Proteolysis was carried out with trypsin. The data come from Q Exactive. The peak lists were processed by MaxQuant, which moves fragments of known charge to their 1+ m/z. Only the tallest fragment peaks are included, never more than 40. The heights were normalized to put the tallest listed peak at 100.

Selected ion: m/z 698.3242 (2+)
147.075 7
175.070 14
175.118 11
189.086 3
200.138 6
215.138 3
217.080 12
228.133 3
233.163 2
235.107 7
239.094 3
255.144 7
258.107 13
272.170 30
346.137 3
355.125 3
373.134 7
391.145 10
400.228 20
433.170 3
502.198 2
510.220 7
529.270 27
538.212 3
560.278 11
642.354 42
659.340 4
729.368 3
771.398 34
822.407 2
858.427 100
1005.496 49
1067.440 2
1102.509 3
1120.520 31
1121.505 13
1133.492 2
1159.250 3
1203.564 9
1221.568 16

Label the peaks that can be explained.
147.075 a_2, 175.070 b_2, 175.118 y_1, 189.086 int. ST, 217.080 int. TD, 235.107 int. FS, 255.144 y_2-NH3, 258.107 b_3-H2O, 272.170 y_2, 373.134 b_4-H2O, 391.145 b_4, 400.228 y_3, 510.220 a_5, 529.270 y_4, 538.212 b_5, 642.354 y_5, 771.398 y_6, 858.427 y_7, 1005.496 y_8, 1102.509 y_9-H2O, 1120.520 y_9, 1203.564 y_10-H2O, 1221.568 y_10

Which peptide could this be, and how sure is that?
1. SSTDFSELEQPR 99%

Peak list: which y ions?
y1, y2, y3, y4, y5, y6, y7, y8, y9 and y10.

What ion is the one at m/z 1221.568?
m/z 1221.568, ion y_10, the last 10 residues (TDFSELEQPR), charge 1+.